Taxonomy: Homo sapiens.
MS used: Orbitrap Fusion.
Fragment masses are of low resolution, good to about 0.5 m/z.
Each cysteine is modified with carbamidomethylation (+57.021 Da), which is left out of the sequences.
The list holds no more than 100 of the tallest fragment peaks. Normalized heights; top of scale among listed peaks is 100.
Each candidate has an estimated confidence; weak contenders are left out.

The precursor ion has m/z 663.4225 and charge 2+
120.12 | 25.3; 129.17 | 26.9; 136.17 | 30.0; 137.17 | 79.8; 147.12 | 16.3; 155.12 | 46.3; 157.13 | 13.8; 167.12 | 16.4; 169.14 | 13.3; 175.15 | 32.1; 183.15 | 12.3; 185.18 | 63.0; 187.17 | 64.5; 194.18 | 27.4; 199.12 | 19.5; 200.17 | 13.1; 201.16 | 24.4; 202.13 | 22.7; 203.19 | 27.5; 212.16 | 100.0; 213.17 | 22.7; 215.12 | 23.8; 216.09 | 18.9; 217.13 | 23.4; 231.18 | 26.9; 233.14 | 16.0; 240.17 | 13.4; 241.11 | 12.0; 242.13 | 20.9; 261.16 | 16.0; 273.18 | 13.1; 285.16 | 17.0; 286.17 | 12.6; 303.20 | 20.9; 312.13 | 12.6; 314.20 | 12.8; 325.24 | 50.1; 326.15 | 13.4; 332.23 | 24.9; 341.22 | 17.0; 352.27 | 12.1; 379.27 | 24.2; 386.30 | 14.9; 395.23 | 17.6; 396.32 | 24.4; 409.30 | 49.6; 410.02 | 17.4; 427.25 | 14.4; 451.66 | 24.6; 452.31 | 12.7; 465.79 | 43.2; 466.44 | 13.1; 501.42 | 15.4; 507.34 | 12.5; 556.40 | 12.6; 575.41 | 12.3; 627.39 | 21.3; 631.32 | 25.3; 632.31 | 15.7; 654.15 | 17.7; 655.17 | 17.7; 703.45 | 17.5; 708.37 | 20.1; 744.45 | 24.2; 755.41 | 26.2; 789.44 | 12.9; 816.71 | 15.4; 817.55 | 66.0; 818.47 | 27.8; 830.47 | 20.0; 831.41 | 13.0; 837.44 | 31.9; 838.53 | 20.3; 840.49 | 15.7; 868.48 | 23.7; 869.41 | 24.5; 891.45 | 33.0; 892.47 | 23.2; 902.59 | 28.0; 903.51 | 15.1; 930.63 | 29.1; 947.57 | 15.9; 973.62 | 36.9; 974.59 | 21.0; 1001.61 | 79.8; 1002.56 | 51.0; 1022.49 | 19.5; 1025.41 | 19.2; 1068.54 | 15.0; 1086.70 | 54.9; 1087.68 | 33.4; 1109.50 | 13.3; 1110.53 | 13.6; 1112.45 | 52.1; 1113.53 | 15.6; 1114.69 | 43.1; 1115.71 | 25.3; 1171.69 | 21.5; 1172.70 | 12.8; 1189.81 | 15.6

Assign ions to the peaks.
ion	m/z
y2	212.16
y1-H2O	137.17
b9	1001.61
b7	817.55
a2	185.18
b9 13C	1002.56
y3	325.24
b7^2	409.30
y1	155.12
b8^2	465.79
b10	1114.69
b8	930.63
b7 13C	818.47
y2-H2O	194.18
b10 13C	1115.71
y4	396.32
b3	379.27
b2	213.17
b11	1171.69
b6	703.45
y9	947.57
b11 13C	1172.70
b5	575.41

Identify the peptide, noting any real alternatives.
LVR[Label:13C(6)15N(4)]PVQNLALGK[Label:13C(6)15N(2)], probability 99%

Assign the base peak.
m/z 212.16, ion y2, the last 2 residues (GK), charge 1+.